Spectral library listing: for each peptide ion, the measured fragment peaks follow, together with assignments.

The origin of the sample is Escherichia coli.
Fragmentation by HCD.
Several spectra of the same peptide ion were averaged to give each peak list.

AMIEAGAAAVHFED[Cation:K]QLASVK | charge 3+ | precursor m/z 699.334
> 104.053	12 (imm M)
> 110.071	22 (imm H)
> 120.081	13 (imm F)
> 127.087	95
> 129.103	20 (y1-18)
> 130.087	21 (y1-17)
> 136.076	10
> 147.113	33 (y1)
> 155.082	8
> 169.134	8
> 172.116	7
> 175.090	100 (a2)
> 175.119	17
> 185.129	7 (LA internal)
> 197.129	10
> 203.085	71 (b2)
> 211.145	7
> 215.139	20 (IE-28 internal)
> 217.137	30
> 239.176	8
> 243.133	19 (IE internal)
> 246.182	10 (y2)
> 312.193	18
> 316.170	8 (b3)
> 333.215	12 (y3)
> 371.194	7 (IEAG internal)
> 404.253	7 (y4)
> 504.199	9
> 559.719	7
> 568.227	14
> 568.724	14
> 606.274	8 (y10^2)
> 610.776	8
> 623.745	7
> 624.771	8
> 625.265	14
> 632.751	16
> 653.335	7
> 675.296	12
> 689.293	21
> 690.310	7
> 694.799	8
> 703.811	7
> 724.816	7
> 726.302	8 (b14^2)
> 726.817	9
> 731.841	7
> 733.322	7
> 745.833	7
> 759.320	11
> 762.350	9 (y14^2)
> 768.331	9
> 781.346	8 (y7-17)
> 781.864	7 (y15-18^2)
> 790.334	8 (b15^2)
> 790.866	13 (y15^2)
> 817.389	10 (y16-18^2)
> 817.879	10 (y16-17^2)
> 826.390	20 (y16^2)
> 881.908	14 (y17-18^2)
> 890.913	19 (y17^2)
> 909.399	6 (y8-18)
> 947.456	9 (y18^2)
> 1211.544	7 (y10)
Assignment confidence: firm, 99%